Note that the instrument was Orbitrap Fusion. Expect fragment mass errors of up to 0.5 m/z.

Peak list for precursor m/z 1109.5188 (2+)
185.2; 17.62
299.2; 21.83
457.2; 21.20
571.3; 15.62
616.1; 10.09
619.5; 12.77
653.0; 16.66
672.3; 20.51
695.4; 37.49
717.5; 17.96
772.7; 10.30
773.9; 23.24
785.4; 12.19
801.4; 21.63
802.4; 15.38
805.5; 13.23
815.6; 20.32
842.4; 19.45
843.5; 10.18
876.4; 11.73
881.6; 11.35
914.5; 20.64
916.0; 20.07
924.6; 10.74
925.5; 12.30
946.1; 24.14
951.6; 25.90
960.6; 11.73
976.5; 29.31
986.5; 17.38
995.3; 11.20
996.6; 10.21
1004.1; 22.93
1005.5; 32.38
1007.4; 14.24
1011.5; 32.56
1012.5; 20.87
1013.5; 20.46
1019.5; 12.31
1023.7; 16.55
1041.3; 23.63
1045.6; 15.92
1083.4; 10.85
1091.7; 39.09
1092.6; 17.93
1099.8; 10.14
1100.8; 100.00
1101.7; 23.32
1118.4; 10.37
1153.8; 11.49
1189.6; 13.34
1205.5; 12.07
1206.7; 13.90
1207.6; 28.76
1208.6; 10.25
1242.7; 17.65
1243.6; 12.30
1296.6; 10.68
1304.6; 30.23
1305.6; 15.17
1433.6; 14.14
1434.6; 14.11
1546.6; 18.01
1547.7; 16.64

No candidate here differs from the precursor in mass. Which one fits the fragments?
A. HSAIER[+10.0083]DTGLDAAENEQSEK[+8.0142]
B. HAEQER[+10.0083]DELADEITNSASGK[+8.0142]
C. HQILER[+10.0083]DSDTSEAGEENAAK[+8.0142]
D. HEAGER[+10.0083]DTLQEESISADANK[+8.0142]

HAEQER[+10.0083]DELADEITNSASGK[+8.0142], choice B. The b and y ions that match come to 4 for A, 22 for B, 5 for C and 4 for D.

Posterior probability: 99%
Identified fragments: y3 at 299.2, y5 at 457.2, y6 at 571.3, b11^2 at 653.0, y7 at 672.3, b12^2 at 717.5, y8 at 785.4, b7 at 876.4, b15^2 at 881.6, y9 at 914.5, b17^2 at 960.6, b18^2 at 1004.1, b8 or y18^2 at 1005.5, y19^2 at 1041.3, precursor-18^2 at 1100.8, b9 at 1118.4, b10 at 1189.6, b11 at 1304.6, b11 isotope at 1305.6, b12 at 1433.6, b12 isotope at 1434.6, b13 at 1546.6, b13 isotope at 1547.7